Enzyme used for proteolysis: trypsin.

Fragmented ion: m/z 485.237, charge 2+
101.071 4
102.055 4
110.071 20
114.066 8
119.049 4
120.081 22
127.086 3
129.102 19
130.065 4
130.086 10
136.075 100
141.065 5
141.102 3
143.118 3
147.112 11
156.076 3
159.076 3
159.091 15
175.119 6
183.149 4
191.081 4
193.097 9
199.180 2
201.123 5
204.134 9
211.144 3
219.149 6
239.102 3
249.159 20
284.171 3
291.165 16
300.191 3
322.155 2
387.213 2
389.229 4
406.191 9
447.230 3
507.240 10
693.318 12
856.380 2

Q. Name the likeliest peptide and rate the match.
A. IYWTDSGK 99%

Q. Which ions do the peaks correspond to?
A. 136.075 (Y immonium) | 249.159 (a2) | 129.102 (y1-H2O) | 291.165 (y3) | 159.091 (W immonium) | 693.318 (y6) | 147.112 (y1) | 507.240 (y5) | 130.086 (y1-NH3) | 204.134 (y2) | 406.191 (y4) | 856.380 (y7)

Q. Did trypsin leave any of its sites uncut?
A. None present.